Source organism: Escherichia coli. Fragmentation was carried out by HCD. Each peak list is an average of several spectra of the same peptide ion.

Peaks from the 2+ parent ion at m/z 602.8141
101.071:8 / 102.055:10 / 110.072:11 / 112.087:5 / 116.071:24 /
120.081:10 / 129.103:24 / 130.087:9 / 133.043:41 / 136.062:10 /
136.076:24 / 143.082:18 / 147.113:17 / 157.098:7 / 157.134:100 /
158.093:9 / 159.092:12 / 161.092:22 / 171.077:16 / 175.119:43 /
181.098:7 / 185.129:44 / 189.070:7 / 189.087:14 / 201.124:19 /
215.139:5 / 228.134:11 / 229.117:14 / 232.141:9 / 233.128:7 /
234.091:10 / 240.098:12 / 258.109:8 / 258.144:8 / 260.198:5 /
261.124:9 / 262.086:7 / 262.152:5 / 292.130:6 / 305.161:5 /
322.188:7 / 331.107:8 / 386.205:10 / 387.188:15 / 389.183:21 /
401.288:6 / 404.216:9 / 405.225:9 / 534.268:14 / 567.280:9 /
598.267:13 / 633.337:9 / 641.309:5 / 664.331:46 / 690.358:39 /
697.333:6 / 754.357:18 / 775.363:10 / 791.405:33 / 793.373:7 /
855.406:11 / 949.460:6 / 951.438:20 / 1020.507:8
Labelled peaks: 147.113 y1 +K, 404.216 y3 +QE, 567.280 y4 +Y, 664.331 y5 +P, 793.373 y6 +E, 949.460 y8 +GV, 1020.507 y9 +A, 185.129 b2 +AI, 129.103 y1-H2O, 130.087 y1-NH3, 258.144 y2-H2O, 386.205 y3-H2O, 387.188 y3-NH3, 775.363 y6-H2O, 157.134 a2, 228.134 internal AGV, 389.183 internal PYQ, 101.071 Imm-Q, 102.055 Imm-E, 136.076 Imm-Y
Leading candidate: AIAGVEPYQEK (prob. 99%)
Modified residues: none
Share of listed intensity explained: 41%
Backbone bonds with an ion: 7 of 10
Protein match: RNA polymerase-binding transcription factor DksA (dksA, P0ABS1)
Organism: Escherichia coli